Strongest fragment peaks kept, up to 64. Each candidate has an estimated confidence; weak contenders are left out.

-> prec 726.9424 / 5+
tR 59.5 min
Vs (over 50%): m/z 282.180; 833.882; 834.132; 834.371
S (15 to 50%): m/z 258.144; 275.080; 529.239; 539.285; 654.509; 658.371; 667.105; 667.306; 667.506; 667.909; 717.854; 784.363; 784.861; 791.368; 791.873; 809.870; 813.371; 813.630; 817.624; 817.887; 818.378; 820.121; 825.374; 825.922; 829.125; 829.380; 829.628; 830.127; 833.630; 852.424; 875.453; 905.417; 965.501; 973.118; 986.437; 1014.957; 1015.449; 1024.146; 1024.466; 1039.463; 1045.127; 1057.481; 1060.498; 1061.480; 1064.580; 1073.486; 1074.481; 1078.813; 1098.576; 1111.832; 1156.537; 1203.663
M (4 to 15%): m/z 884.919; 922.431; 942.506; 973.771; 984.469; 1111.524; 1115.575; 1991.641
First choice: LSVPTSEWQRGDVFTC(+57.02)SVM(+15.99)HEALH(+57.02)NHYTQK (confidence 20%); else LSVPTSEWQRGDVFTC(+57.02)SVM(+15.99)HEALHNH(+57.02)YTQK (confidence 20%)
Positional isomers that this scan does not fully resolve.
Assigned peaks (best match): {"y2-NH3": 258.144, "b3-H2O": 282.180, "y4": 539.285, "y27 5+": 667.105, "y27 5+ isotope": 667.306, "y27 5+ 2nd isotope": 667.506, "y11 2+": 717.854, "y12 2+": 791.368, "y12 2+ isotope": 791.873, "b15 2+": 852.424, "y23 3+": 973.118, "y7": 984.469, "y16 2+": 1014.957}

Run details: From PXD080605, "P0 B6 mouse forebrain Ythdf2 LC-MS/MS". Taxon: Mus musculus. Conditions of this sample: strain: C57BL/6; material: forebrain; time: postnatal day 0; genotype: wild type; treatment: Ythdf2 antibody pull-down; extract: co-immunoprecipitation, in-gel digest. Cleavage enzyme: trypsin. Fragment spectra were generated by HCD and measured on Q Exactive Plus.